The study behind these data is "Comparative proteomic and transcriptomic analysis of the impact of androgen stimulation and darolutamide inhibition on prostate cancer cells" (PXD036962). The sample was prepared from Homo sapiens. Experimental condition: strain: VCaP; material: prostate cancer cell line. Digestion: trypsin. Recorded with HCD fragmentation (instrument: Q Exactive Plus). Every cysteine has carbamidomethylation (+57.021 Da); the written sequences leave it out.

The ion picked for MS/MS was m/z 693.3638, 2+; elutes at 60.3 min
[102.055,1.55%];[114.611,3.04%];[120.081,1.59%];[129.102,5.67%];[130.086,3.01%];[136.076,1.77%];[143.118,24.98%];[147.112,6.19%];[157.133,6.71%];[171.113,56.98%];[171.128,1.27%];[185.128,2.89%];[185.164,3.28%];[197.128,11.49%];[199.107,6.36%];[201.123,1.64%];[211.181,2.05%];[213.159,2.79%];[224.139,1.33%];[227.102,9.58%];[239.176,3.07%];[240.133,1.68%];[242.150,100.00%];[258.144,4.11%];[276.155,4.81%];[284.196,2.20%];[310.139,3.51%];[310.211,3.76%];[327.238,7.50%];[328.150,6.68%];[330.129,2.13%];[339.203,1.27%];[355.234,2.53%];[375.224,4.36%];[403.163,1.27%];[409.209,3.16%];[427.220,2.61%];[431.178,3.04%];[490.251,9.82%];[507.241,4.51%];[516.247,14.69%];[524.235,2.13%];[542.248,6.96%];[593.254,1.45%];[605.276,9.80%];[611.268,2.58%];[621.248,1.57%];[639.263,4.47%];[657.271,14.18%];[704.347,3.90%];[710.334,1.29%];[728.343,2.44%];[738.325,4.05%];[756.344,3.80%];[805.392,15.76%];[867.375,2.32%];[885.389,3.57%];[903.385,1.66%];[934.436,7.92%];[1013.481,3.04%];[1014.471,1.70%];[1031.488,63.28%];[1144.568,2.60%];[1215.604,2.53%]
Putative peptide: GIALPETVDDVEK
Confidence: 0.99
Mods: none | Calculated monoisotopic mass: 1384.7086 Da | Protein: Solute carrier family 22 member 3 (SLC22A3, O75751) | Organism: Homo sapiens | Neutral mass: 1384.713 Da
Peak assignments:
147.112 → y1
276.155 → y2
375.224 → y3
490.251 → y4
605.276 → y5
704.347 → y6
805.392 → y7
934.436 → y8
1031.488 → y9
516.247 → y9++
1144.568 → y10
1215.604 → y11
171.113 → b2
242.150 → b3
355.234 → b4
129.102 → y1-H2O
130.086 → y1-NH3
258.144 → y2-H2O
1013.481 → y9-H2O
1014.471 → y9-NH3
507.241 → y9-H2O++
224.139 → b3-H2O
143.118 → a2
327.238 → a4
157.133 → internal IA-CO
185.128 → internal IA
199.107 → internal PE-CO
201.123 → internal TV
227.102 → internal PE
310.139 → internal PET-H2O
328.150 → internal PET
330.129 → internal VDD
427.220 → internal PETV
431.178 → internal TVDD
542.248 → internal PETVD
657.271 → internal PETVDD
102.055 → imm(E)